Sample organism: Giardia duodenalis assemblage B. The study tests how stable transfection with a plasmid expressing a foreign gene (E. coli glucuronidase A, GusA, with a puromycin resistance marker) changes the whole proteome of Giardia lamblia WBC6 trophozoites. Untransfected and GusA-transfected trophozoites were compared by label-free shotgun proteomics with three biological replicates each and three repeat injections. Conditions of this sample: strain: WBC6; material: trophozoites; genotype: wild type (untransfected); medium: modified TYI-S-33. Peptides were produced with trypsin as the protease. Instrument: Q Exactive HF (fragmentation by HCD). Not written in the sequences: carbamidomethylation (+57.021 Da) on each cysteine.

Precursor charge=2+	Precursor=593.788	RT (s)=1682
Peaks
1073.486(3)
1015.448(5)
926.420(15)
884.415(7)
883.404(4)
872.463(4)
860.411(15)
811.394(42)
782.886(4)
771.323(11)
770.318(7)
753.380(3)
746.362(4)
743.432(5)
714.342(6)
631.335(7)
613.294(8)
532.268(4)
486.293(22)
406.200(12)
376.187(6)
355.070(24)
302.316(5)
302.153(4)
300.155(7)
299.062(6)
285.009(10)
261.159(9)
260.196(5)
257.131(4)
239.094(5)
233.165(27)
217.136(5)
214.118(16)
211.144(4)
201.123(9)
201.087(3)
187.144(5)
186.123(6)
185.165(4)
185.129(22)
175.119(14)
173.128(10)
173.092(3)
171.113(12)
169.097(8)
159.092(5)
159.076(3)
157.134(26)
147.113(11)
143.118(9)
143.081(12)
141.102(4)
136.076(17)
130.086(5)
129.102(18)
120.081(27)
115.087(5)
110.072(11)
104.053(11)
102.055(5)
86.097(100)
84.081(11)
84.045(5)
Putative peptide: IFDPTSTSYR
Reliability: secure
Competing matches: none
Formula: C53H79N13O18 | Bond coverage: 6 of 9 | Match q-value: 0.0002 | Measured neutral mass: 1185.561 Da
Matched peaks: 86.097 [imm(L/I)]; 120.081 [imm(F)]; 136.076 [imm(Y)]; 175.119 [y1]; 233.165 [a2]; 261.159 [b2]; 376.187 [b3]; 406.200 [y7++]; 613.294 [y5]; 714.342 [y6]; 811.394 [y7]; 926.420 [y8]; 1073.486 [y9]